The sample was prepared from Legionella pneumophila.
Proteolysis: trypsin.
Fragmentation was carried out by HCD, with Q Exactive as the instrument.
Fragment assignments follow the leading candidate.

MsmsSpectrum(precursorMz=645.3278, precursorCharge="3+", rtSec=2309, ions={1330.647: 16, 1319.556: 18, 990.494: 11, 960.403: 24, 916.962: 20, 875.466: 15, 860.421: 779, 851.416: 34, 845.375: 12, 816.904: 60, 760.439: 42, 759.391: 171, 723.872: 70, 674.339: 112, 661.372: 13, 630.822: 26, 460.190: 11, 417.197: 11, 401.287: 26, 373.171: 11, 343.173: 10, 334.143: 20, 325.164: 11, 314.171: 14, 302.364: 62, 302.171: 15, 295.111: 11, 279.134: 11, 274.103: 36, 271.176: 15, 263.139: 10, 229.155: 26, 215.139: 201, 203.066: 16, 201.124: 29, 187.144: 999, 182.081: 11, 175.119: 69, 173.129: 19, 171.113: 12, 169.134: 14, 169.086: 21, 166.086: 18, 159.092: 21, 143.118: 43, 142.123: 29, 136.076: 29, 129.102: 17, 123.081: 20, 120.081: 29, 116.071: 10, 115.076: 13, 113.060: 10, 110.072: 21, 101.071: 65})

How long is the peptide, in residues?
It has 18 residues.

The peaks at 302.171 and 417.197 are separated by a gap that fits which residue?
Delta = 115.026; match: aspartate (D) (residue mass 115.027).

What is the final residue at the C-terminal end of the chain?
It is arginine (R).

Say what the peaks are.
int AV-CO	143.118
int AV	171.113
int IS-CO	173.129
y_1	175.119
a_2	187.144
int IS	201.124
int SD	203.066
b_2	215.139
y_2-NH3	271.176
int SDA	274.103
b_3	302.171
int SDAV	373.171
y_3	401.287
b_4	417.197
y_11 2+	630.822
y_5	661.372
b_7	674.339
y_13 2+	723.872
y_14 2+	759.391
y_6	760.439
y_15 2+	816.904
y_16-H2O 2+	851.416
y_16 2+	860.421
y_7	875.466
y_17 2+	916.962
y_8	990.494
y_12-NH3	1330.647

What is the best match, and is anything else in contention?
TISDAVSGGRDDVMEILR (high, 99%)

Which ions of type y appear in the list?
y1, y3, y5, y6, y7, y8, y11, y13, y14, y15, y16 and y17.

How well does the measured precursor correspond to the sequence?
By calculation the m/z is 645.3264, which means an error of +2.1 ppm.

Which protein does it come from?
Protein HflC (hflC, A0A2S6FBK2), residues 140 to 157 (shared; other genes: 1).

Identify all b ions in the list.
b2, b3, b4 and b7.